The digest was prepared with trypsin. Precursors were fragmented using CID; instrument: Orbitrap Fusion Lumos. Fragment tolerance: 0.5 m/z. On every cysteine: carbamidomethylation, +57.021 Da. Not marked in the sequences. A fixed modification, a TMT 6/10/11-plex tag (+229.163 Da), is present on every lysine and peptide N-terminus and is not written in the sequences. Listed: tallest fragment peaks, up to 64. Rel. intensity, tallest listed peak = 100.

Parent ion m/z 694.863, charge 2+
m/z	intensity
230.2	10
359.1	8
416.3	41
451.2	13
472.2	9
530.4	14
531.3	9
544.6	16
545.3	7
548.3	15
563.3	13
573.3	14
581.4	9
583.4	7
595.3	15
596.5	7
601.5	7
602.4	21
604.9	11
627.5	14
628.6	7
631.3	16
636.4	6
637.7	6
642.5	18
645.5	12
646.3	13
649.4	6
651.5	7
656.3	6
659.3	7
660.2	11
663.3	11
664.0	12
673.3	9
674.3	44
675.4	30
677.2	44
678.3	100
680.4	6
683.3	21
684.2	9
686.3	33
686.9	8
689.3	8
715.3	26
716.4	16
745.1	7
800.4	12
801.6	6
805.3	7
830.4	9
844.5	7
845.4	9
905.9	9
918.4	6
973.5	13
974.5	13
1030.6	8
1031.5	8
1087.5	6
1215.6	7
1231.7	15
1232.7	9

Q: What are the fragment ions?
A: 416.3 y3; 545.3 y4; 674.3 y5; 1030.6 y8; 359.1 b1; 472.2 b2; 715.3 b4; 844.5 b5; 973.5 b6; 656.3 y5-H2O; 583.4 b3-NH3; 686.3 precursor-H2O(2+)

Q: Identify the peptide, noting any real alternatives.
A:
* EIQDEELQR (0.95)